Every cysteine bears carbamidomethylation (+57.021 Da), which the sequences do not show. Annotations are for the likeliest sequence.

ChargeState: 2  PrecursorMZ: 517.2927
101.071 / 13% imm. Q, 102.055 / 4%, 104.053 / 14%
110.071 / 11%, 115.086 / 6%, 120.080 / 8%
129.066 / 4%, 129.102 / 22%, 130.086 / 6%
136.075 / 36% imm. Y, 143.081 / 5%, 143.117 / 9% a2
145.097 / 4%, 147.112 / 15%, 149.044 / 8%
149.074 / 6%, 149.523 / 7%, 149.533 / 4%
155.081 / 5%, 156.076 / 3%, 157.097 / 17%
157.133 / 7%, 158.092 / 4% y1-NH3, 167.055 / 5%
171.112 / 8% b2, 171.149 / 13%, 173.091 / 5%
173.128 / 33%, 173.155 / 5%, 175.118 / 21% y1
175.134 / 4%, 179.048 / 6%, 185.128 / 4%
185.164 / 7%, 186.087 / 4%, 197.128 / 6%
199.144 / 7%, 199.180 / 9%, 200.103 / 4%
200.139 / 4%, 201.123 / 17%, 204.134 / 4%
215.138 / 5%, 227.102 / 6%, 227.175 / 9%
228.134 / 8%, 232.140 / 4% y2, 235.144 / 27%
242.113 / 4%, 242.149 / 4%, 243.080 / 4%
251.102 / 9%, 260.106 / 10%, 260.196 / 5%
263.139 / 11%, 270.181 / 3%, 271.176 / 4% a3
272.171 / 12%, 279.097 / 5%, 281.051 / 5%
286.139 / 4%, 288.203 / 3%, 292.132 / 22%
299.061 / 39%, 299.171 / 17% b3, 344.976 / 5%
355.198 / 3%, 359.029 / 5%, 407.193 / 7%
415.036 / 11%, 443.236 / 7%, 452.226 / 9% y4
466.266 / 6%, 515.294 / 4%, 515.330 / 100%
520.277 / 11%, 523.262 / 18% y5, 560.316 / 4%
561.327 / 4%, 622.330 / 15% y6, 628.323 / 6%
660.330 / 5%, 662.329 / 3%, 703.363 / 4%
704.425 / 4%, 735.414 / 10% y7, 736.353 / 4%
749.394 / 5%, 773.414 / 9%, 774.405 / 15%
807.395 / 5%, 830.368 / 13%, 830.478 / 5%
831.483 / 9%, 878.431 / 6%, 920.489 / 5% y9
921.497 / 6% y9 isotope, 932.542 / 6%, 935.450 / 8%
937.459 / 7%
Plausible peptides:
  IGQLVAGYGR	secure
PTMs: none
Molecular formula: C46H76N14O13
Error: -0.8 ppm
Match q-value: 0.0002
Likely co-fragmented peptide: VGAATEVEMK, charge 2, m/z 517.76; its peaks: 147.112 is y1 | 157.097 is b2 | 228.134 is b3 | 407.193 is y3 | 736.353 is y6 | 807.395 is y7 | 878.431 is y8 | 935.450 is y9

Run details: Proteins were subjected to digestion with trypsin. Acquired on Orbitrap Fusion with HCD.